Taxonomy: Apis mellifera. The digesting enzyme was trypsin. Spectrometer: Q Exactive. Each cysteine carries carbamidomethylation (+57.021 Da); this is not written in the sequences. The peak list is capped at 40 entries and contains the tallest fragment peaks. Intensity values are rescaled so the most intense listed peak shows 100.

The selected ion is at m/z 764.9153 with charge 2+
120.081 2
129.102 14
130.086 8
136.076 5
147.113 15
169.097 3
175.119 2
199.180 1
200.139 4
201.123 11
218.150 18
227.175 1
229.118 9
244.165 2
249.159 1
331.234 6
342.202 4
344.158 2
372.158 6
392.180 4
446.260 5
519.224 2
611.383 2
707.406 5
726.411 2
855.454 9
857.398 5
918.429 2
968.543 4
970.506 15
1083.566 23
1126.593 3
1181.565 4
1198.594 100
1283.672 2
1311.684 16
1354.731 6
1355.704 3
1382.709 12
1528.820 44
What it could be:
  DILLRDELDDIAK (very strong, 99%)
Modifications: none | Formula: C66H113N17O24 | Explained intensity: 84% | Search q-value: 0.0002 | Protein match: NADH-cytochrome b5 reductase (413189, A0A7M7R6H5) | Residues: 227-239 | Species: Apis mellifera | Measured neutral mass: 1527.816 Da | Order not fixed by the main ion series: L4-R5
Fragment ions:
| m/z | ion |
|---|---|
| 129.102 | y1-H2O |
| 130.086 | y1-NH3 |
| 147.113 | y1 |
| 199.180 | int(IL-CO) |
| 200.139 | y2-H2O |
| 201.123 | a2 |
| 218.150 | y2 |
| 227.175 | int(IL) |
| 229.118 | b2 |
| 331.234 | y3 |
| 342.202 | b3 |
| 446.260 | y4 |
| 611.383 | b5 |
| 707.406 | y12++ |
| 726.411 | b6 |
| 855.454 | b7 |
| 918.429 | y8 |
| 968.543 | b8 |
| 1083.566 | b9 |
| 1181.565 | b10-NH3 |
| 1198.594 | b10 |
| 1283.672 | y11-NH3 |
| 1311.684 | b11 |
| 1382.709 | b12 |
| 1528.820 | p |